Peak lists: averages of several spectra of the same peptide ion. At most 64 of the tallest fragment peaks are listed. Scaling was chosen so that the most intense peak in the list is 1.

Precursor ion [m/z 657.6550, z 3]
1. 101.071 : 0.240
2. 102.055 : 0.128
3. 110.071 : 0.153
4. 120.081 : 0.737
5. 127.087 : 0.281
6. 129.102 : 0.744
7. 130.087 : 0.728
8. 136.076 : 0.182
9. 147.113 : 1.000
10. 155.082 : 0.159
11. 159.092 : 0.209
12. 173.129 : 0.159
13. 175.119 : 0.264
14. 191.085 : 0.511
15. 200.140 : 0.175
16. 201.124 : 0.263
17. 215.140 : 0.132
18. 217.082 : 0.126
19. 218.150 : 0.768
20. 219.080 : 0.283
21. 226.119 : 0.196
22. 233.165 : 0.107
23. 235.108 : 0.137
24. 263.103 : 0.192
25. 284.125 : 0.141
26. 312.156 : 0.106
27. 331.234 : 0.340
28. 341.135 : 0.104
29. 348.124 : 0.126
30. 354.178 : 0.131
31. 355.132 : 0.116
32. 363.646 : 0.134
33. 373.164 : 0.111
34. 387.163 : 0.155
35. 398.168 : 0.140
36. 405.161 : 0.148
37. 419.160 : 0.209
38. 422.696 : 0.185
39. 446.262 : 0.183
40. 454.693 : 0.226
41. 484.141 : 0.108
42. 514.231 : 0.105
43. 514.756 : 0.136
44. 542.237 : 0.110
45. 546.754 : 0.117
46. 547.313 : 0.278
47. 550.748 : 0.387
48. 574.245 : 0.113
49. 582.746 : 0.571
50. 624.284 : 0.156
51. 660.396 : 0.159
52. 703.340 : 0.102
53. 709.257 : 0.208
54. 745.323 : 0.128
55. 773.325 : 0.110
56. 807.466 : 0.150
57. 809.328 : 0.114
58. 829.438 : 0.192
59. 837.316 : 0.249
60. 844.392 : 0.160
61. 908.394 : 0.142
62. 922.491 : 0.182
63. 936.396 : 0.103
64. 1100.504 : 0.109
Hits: {"M[Oxidation]AENPQQVLDFLTDLAK with a sodium ion in place of a proton (+21.982 Da) (unlocalised)": "99%"}
Taxon: Escherichia coli
Peak assignments: 147.113 -> y1 +K | 218.150 -> y2 +A | 331.234 -> y3 +L | 446.262 -> y4 +D | 547.313 -> y5 +T | 660.396 -> y6 +L | 807.466 -> y7 +F | 922.491 -> y8 +D | 219.080 -> b2 +M[Oxidation]A | 484.141 -> b4 +E[Cation:Na]N | 709.257 -> b6 +PQ | 837.316 -> b7 +Q | 936.396 -> b8 +V | 129.102 -> y1-18 | 130.087 -> y1-17 | 200.140 -> y2-18 | 201.124 -> y2-17 | 155.082 -> b2-64 | 773.325 -> b7-64 | 1100.504 -> b10-64 | 191.085 -> a2 | 809.328 -> a7 | 908.394 -> a8 | 215.140 -> internal LT | 217.082 -> internal TD | 226.119 -> internal PQ | 235.108 -> internal DF-28 | 263.103 -> internal DF | 354.178 -> internal PQQ | 101.071 -> imm Q | 120.081 -> imm F

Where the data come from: This one is from Escherichia coli. MS2 fragmentation method: HCD.